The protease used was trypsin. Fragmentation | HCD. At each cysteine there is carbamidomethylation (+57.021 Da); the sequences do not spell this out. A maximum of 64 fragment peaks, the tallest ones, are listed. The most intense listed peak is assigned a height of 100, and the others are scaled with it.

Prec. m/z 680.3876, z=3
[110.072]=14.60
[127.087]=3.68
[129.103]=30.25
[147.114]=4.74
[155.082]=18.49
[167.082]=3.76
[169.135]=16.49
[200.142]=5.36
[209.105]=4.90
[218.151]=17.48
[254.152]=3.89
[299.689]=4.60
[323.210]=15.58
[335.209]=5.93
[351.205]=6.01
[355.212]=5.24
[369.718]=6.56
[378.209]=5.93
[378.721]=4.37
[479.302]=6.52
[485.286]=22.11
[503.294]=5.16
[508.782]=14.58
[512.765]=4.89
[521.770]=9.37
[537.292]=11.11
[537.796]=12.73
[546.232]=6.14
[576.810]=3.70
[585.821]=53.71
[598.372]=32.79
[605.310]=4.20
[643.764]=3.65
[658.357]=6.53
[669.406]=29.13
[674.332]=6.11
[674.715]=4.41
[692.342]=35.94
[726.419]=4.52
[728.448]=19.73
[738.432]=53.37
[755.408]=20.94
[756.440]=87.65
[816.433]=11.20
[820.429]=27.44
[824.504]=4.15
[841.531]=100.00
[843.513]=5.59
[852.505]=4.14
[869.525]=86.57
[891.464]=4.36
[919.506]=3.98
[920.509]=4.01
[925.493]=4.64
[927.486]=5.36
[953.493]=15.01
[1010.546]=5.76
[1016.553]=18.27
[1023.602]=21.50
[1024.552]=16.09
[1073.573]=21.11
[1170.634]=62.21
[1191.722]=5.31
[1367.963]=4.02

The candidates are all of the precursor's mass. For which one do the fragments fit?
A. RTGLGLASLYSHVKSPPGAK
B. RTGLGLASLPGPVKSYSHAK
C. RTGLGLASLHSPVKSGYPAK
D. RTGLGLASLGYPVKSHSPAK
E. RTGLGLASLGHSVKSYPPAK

Option: B; peptide: RTGLGLASLPGPVKSYSHAK. The b and y ion matches total 12 for A, 22 for B, 12 for C, 12 for D and 12 for E.

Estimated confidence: firm, 99%
Annotated peaks:
ion	m/z
imm(H)	110.07
int. PG-CO	127.09
y1-H2O	129.10
y1	147.11
int. PG	155.08
y2-H2O	200.14
int. HA	209.11
y2	218.15
int. GPV	254.15
b6(2+)	299.69
b7(2+)	335.21
int. PGPV	351.21
y3	355.21
b8-H2O(2+)	369.72
b8(2+)	378.72
int. PGPVK	479.30
b5	485.29
b11-H2O(2+)	503.29
y9(2+)	508.78
y10(2+)	537.29
y10(2+) isotope	537.80
y11-H2O(2+)	576.81
y11(2+)	585.82
b6	598.37
y5	605.31
b7	669.41
y6-H2O	674.33
precursor-NH3(3+)	674.72
y6	692.34
a8	728.45
b8-H2O	738.43
b8	756.44
y7	820.43
a9	841.53
b9-NH3	852.51
b9	869.53
y8	919.51
y8 isotope	920.51
y9	1016.55
b11	1023.60
y10	1073.57
y11	1170.63